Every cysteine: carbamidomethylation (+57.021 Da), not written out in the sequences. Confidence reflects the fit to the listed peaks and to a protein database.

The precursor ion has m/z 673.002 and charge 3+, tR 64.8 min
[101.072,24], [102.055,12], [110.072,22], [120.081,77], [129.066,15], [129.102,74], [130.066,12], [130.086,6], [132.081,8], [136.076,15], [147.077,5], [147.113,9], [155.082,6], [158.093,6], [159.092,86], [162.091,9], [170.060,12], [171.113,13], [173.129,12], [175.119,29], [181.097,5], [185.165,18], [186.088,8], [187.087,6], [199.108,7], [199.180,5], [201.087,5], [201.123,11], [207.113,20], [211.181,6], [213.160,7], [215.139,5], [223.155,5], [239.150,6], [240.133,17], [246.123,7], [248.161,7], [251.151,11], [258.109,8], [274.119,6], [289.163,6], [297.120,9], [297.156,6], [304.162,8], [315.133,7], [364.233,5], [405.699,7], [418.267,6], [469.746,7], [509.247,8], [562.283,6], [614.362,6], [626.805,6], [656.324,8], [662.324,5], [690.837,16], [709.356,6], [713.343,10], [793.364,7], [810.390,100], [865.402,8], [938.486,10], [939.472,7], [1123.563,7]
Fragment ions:
* 102.055 = Imm-E
* 120.081 = Imm-F
* 158.093 = b2++
* 159.092 = Imm-W
* 175.119 = y1+
* 304.162 = y2+
* 865.402 = y7+
Candidate sequences:
1) KWENPTPNNAGLEDFER (confidence 0.60)
Neutral mass: 2015.984 Da

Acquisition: The sample analysed here came from Felis catus. Conditions of this sample: material: brain tissue; health: healthy. Digestion of the proteins employed trypsin. Instrument: Q Exactive HF (fragmentation by HCD).